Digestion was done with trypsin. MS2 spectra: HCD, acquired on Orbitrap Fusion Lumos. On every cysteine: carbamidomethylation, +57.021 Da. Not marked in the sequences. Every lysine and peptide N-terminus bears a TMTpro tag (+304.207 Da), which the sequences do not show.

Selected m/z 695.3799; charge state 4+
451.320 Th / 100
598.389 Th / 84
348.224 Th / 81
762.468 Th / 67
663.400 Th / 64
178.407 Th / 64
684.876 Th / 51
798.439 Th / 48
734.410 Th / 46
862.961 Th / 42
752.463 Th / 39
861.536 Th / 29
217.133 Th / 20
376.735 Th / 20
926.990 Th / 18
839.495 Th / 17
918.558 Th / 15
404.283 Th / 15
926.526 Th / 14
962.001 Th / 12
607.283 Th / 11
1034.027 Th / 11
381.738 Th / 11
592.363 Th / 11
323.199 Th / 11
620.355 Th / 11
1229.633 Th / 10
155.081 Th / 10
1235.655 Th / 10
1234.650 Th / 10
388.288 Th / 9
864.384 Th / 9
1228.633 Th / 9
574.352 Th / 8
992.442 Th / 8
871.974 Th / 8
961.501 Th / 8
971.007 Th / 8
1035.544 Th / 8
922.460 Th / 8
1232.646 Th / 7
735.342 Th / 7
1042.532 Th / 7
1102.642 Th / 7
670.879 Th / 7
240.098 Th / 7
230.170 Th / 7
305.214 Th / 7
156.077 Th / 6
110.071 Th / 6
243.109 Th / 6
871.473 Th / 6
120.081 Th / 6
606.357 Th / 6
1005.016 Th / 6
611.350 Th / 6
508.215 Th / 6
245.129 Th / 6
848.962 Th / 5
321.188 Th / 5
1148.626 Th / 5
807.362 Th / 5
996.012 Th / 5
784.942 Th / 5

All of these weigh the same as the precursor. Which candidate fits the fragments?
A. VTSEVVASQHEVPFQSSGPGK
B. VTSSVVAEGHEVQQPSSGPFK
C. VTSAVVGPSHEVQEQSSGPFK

(C)

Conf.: 99%
Fragment annotation: 451.320 (y1); 598.389 (y2); 348.224 (y3++); 762.468 (b5); 663.400 (b4); 684.876 (b11++); 798.439 (b13++); 734.410 (b12++); 862.961 (b14++); 752.463 (y4); 861.536 (b6); 217.133 (internal-PF-CO); 376.735 (y4++); 926.990 (b15++); 839.495 (y5); 918.558 (b7); 404.283 (b1); 926.526 (y6); 962.001 (b16-NH3++); 1034.027 (b18-NH3++); 592.363 (b3); 620.355 (b10++); 155.081 (internal-GP); 574.352 (b3-H2O); 961.501 (b16-H2O++); 922.460 (y14-NH3++); 1042.532 (b18++); 1102.642 (b9); 305.214 (cleaved tag); 110.071 (Imm-H); 120.081 (Imm-F); 1005.016 (b17-H2O++); 611.350 (b10-H2O++); 245.129 (internal-PF)